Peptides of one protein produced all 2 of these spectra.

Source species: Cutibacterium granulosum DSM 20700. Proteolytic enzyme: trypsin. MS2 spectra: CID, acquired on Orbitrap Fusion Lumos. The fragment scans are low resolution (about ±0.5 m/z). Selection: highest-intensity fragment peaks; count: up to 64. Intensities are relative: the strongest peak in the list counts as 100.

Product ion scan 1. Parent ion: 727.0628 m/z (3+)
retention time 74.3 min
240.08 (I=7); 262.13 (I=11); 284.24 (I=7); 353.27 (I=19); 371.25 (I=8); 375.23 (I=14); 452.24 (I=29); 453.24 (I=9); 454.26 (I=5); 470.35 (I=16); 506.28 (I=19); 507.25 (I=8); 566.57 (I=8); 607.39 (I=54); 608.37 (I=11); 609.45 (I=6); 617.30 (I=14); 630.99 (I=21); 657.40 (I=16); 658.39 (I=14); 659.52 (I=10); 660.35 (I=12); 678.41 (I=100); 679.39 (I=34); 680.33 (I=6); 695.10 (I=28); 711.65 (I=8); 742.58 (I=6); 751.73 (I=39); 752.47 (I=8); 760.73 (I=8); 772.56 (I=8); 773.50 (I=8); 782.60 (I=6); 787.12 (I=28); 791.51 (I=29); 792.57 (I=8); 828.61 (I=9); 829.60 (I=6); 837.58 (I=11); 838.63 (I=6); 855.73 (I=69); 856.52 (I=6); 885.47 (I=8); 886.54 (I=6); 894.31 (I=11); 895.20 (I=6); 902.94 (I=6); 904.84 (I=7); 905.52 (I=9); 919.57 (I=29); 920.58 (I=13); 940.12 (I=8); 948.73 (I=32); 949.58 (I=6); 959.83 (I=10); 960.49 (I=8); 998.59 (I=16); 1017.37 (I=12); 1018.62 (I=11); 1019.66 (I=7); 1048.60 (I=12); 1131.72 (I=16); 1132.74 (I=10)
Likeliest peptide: ALVSVFDKTGIEQLATMLDK
Match confidence: very high, 99%
Labelled peaks:
y2: 262.13
y3: 375.23
y4: 506.28
y5: 607.39
y6: 678.41
y7: 791.51
y8: 919.57
y9: 1048.60
y15++: 855.73
y17++: 948.73
b3: 284.24
b4: 371.25
b5: 470.35
b6: 617.30
b10: 1018.62
b11: 1131.72
b11++: 566.57
b12++: 630.99
b13++: 695.10
b14++: 751.73
b15++: 787.12
b16++: 837.58
b17++: 902.94
b18++: 959.83
b19++: 1017.37
b4-H2O: 353.27
b14-H2O++: 742.58
b16-H2O++: 828.61
y6-H2O or y12++: 660.35
y4 iso1: 507.25
y5 iso1: 608.37
y6 iso1: 679.39
y7 iso1: 792.57
y8 iso1: 920.58
b10 iso1: 1019.66
b11 iso1: 1132.74

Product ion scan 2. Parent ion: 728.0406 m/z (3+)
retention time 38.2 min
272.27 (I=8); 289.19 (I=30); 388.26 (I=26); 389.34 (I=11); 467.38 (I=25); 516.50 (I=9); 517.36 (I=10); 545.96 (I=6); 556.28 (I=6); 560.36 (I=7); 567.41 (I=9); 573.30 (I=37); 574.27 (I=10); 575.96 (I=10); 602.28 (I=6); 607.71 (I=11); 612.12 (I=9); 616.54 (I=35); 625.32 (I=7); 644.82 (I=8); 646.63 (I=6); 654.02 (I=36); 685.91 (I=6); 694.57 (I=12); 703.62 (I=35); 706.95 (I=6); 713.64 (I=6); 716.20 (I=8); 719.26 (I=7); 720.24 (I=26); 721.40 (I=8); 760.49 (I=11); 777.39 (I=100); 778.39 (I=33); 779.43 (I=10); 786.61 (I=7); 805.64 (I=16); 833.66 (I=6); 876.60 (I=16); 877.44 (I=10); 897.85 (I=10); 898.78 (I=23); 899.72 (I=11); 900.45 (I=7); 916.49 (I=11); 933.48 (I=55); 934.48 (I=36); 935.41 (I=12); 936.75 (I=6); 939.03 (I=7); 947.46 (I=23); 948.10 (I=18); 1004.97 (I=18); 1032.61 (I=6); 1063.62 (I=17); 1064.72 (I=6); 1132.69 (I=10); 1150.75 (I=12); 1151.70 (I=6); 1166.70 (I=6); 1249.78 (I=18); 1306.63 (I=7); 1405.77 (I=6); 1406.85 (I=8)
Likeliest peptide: SNAILLAHDGASVGVGM[Oxidation]GQVNR
Match confidence: very high, 98%
Labelled peaks:
y2: 289.19
y3: 388.26
y5: 573.30
y6: 720.24
y7: 777.39
y8: 876.60
y9: 933.48
y9++: 467.38
y10: 1032.61
y11++: 560.36
b11: 1063.62
b12: 1150.75
b12++: 575.96
b13: 1249.78
b13++: 625.32
b14: 1306.63
b14++: 654.02
b15: 1405.77
b15++: 703.62
b17++: 805.64
b19++: 897.85
b20++: 947.46
b21++: 1004.97
y9-NH3: 916.49
b13-H2O++: 616.54
b14-H2O++: 644.82
b15-H2O++: 694.57
y5 iso1: 574.27
y6 iso1: 721.40
y7 iso1: 778.39
y8 iso1: 877.44
y9 iso1: 934.48
b11 iso1: 1064.72
b12 iso1: 1151.70

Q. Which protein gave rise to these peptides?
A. Bifunctional purine biosynthesis protein PurH (purH, U1F9S8).

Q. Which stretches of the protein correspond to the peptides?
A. ALVSVFDKTGIEQLATMLDK (9-28), SNAILLAHDGASVGVGMGQVNR (418-439).

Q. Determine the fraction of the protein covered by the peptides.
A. 42 of 515 residues covered (8%).